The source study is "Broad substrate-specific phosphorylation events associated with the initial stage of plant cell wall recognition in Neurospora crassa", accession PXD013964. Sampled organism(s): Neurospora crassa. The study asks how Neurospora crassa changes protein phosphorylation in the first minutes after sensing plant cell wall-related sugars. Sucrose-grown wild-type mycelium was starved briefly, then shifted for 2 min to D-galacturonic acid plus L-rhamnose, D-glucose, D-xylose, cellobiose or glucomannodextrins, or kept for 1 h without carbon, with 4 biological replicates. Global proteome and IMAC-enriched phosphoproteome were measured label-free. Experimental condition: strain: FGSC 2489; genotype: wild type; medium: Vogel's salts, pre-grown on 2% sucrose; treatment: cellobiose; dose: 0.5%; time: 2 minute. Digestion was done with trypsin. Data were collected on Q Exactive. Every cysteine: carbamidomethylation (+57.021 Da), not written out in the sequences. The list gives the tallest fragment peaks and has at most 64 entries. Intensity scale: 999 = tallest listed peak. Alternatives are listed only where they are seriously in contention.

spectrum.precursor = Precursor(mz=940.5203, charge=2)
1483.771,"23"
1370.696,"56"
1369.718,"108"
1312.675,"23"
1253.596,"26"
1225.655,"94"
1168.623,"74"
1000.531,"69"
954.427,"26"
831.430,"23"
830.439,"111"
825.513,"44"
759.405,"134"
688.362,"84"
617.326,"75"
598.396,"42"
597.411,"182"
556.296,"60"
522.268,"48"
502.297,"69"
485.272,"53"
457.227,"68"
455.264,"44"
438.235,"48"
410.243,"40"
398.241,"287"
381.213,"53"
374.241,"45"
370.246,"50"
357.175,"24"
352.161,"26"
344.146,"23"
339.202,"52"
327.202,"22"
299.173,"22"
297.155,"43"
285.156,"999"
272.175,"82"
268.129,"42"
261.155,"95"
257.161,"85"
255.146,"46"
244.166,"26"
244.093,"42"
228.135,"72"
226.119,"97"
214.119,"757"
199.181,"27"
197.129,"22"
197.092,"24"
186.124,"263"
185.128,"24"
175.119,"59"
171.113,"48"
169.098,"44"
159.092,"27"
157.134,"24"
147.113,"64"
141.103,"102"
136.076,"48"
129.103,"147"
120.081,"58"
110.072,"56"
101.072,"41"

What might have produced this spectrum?
NVAIIGSGPAGLAAADQLNK
Assignment confidence: 0.99
Other candidates: none in contention

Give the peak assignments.
101.072 is immonium Q | 129.103 is y1-H2O | 141.103 is PA-CO internal | 147.113 is y1 | 157.134 is AI-CO internal | 169.098 is PA internal | 171.113 is VA internal | 185.128 is AI internal | 186.124 is a2 | 197.092 is b2-NH3 | 214.119 is b2 | 226.119 is GPA internal | 228.135 is LN internal | 244.093 is DQ internal | 257.161 is a3 | 261.155 is y2 | 268.129 is b3-NH3 | 285.156 is b3 | 327.202 is LAAA internal | 339.202 is PAGL internal | 357.175 is DQL internal | 370.246 is a4 | 374.241 is y3 | 381.213 is b4-NH3 | 398.241 is b4 | 410.243 is PAGLA internal | 485.272 is y4-NH3 | 502.297 is y4 | 617.326 is y5 | 688.362 is y6 | 759.405 is y7 | 830.439 is y8 | 1000.531 is y10 | 1168.623 is y12 | 1225.655 is y13 | 1312.675 is y14 | 1369.718 is y15

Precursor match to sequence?
Taking 940.5154 as the calculated m/z, the error equals +5.2 ppm.

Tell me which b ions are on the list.
b2, b3 and b4.

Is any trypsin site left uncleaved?
It has none.